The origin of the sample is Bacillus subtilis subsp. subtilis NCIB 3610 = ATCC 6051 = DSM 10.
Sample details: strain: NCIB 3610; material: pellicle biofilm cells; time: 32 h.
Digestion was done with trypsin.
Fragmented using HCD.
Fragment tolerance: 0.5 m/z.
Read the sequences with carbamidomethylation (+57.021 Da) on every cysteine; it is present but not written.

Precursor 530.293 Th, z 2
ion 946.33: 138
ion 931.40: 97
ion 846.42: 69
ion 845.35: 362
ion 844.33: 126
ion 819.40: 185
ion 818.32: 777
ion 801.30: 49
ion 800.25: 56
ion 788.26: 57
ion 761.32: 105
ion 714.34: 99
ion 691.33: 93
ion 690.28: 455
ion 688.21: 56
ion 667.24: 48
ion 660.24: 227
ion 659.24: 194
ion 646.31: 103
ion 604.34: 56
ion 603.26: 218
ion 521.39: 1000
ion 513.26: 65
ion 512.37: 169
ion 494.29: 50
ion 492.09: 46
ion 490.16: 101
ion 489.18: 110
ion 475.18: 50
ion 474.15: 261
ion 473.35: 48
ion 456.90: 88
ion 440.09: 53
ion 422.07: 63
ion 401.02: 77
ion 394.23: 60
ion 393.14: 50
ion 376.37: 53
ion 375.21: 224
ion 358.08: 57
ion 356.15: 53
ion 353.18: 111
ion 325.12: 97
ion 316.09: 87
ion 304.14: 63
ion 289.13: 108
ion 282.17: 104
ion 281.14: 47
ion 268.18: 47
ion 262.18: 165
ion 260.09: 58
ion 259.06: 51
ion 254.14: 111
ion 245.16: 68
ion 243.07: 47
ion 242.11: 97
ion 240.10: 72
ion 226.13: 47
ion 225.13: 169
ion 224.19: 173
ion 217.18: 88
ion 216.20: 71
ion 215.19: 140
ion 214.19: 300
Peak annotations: 214.19 [a2+], 242.11 [b2+], 262.18 [y2+], 281.14 [b3-H2O+], 282.17 [b3-NH3+], 353.18 [b4-NH3+], 358.08 [y3-NH3+], 375.21 [y3+], 376.37 [y3+ 13C], 440.09 [b5-NH3+], 474.15 [y4+], 475.18 [y4+ 13C], 521.39 [precursor-H2O++], 603.26 [y5+], 604.34 [y5+ 13C], 667.24 [b7-H2O+], 690.28 [y6+], 691.33 [y6+ 13C], 761.32 [y7+], 800.25 [y8-H2O+], 818.32 [y8+], 819.40 [y8+ 13C], 931.40 [y9+]
Top hit: QLGASEVISR
P(correct): 0.99
Modifications: none
Elemental formula: C44H78N14O16
Calculated mass: 1058.5720 Da
Matched intensity: 54%
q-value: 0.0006
Order taken from the database: S9-R10